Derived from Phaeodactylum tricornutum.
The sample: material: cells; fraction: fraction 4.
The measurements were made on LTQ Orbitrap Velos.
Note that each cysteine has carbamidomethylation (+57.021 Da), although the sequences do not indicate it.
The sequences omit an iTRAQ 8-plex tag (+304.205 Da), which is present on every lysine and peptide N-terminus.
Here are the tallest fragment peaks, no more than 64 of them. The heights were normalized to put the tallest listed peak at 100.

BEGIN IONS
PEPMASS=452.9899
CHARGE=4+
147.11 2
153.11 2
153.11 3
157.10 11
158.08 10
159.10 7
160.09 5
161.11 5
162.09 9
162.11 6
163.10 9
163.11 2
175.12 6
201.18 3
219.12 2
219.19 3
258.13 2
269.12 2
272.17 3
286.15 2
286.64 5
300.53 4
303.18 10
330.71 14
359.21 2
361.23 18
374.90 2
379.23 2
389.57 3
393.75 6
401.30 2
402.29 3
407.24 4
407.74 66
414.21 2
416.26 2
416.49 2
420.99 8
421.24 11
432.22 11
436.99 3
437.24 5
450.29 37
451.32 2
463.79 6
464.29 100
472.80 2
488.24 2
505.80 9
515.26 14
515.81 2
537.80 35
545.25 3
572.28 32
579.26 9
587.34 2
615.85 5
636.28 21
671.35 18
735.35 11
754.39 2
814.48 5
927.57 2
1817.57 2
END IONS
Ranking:
  ARQPGIM(+15.99)VGM(+15.99)EQR	99%
PTMs: oxidation on M7 and oxidation on M10; Mass error: -1.9 ppm; Matched intensity: 64%; Observed mass: 1807.930 Da; Order taken from the database: A1-Q3
Assignments: int. VG at 157.10, y1 at 175.12, y2-NH3 at 286.15, y2 at 303.18, b3++ at 330.71, b4++ at 379.23, b5++ at 407.74, y3-H2O at 414.21, y3 at 432.22, p-CH4SO++++ at 436.99, p-CH4SO++++ isotope at 437.24, b6++ at 464.29, y4-CH4SO at 515.26, b7++ at 537.80, y5-CH4SO at 572.28, y4 at 579.26, b8++ at 587.34, b9++ at 615.85, y5 at 636.28, y6-CH4SO at 671.35, y6 at 735.35, b5 at 814.48, b6 at 927.57